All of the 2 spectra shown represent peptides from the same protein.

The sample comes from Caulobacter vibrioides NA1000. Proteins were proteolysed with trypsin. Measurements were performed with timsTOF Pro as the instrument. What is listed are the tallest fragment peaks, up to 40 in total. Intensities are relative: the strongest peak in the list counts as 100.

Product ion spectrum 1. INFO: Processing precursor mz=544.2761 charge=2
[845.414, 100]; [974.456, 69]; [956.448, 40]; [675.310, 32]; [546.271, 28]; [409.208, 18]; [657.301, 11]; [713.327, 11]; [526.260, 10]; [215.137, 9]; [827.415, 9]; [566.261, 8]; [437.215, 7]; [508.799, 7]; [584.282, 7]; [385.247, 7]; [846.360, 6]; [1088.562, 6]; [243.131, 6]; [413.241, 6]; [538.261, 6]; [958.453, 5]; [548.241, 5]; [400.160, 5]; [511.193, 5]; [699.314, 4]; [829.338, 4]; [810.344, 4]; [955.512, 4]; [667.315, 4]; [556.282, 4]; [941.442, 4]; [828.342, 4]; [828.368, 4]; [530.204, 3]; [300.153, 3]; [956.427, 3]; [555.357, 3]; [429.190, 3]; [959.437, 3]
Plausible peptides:
1) IEGLEHFDK, 99%
Fragment annotation: 845.41 y7, 974.46 y8, 956.45 y8-18, 675.31 y5, 546.27 y4, 409.21 y3, 657.30 y5-18, 215.14 a2, 827.42 y7-18, 437.22 int GLEH, 385.25 a4, 243.13 b2, 413.24 b4, 400.16 int HFD, 941.44 b8, 300.15 b3

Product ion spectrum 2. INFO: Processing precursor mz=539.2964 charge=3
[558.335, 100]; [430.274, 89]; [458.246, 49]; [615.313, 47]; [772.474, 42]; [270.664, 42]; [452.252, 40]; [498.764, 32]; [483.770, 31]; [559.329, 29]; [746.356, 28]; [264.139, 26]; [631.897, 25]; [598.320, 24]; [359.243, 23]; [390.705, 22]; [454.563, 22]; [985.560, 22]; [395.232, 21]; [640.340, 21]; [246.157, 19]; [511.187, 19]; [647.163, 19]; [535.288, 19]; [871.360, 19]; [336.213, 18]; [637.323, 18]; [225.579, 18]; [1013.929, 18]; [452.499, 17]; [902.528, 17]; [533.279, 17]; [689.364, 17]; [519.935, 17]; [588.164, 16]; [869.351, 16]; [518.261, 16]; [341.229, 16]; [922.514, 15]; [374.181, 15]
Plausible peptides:
1) GPSPLYTQTLQALAR, 99%
Fragment annotation: 558.34 y5, 430.27 y4, 615.31 b6, 772.47 y7, 452.25 b5, 359.24 y3, 395.23 int PSPL, 246.16 y2, 336.21 y6(2+), 341.23 y3-18

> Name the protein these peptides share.
UvrABC system protein A (uvrA, A0A0H3CB72).

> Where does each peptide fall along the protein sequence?
GPSPLYTQTLQALAR (321-335), IEGLEHFDK (685-693).

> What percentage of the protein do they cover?
covered=24; length=968 residues; coverage=2%